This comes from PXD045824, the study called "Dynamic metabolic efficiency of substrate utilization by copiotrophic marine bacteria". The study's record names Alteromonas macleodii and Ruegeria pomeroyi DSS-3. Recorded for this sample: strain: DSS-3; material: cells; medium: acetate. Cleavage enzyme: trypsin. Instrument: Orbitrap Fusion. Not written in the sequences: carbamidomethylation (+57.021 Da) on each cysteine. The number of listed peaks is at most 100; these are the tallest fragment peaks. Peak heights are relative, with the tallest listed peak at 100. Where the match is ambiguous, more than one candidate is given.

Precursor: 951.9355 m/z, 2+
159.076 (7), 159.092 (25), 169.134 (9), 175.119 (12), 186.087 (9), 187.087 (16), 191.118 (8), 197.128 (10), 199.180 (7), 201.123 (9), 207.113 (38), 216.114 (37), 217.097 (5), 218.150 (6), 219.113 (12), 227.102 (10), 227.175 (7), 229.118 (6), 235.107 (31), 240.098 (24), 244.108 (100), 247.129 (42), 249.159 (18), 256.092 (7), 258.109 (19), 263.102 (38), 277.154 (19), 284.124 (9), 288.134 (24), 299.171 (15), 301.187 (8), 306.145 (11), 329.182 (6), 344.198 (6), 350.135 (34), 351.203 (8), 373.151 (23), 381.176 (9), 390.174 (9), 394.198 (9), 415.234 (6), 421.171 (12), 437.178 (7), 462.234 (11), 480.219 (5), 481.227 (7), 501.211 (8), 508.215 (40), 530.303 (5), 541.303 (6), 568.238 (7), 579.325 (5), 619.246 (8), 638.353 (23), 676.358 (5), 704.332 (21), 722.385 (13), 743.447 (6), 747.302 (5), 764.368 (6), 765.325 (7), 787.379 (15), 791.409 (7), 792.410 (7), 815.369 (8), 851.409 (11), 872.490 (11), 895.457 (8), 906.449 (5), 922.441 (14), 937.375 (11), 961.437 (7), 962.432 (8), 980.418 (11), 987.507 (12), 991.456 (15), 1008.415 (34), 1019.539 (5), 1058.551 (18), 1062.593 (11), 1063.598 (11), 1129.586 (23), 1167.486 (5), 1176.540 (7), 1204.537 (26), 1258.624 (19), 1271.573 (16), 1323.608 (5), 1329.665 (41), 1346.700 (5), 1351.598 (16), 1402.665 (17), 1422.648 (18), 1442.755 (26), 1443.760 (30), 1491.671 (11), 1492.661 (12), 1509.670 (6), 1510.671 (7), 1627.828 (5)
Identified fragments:
y2: 247.129
y3: 394.198
y4: 481.227
y8: 895.457
y13: 1402.665
b2: 244.108
b3: 373.151
b4: 501.211
b8: 937.375
b9: 1008.415
b11: 1204.537
b12: 1351.598
b13: 1422.648
b14: 1509.670
y2-H2O: 229.118
b14-H2O: 1491.671
b14-NH3: 1492.661
a2: 216.114
a9: 980.418
a11: 1176.540
a12: 1323.608
int. FAS-H2O: 288.134
int. FAS: 306.145
int. PVF: 344.198
int. SFD: 350.135
int. APVF: 415.234
int. ASFD: 421.171
int. PSDH: 437.178
int. PSDHA: 508.215
imm W: 159.092
b14 13C: 1510.671
Interpretation: GWEQPSDHAPVFASFDL
Match probability: 0.99
Calculated mass: 1901.8584 Da; Explained intensity: 41%; Bond coverage: 10 of 16; Taxon: Ruegeria pomeroyi; Order not fixed by the main ion series: G1-W2, P5-H8, P10-V11, D16-L17
Apparently also in the isolation window: YLGQIAEAADEAAIEAIR/2 at m/z 952.49, with y1 175.119, b2 277.154, b4 462.234, y9 987.507, y10 1058.551, y11 1129.586, y12 1258.624, y13 1329.665, y14 1442.755, y16 1627.828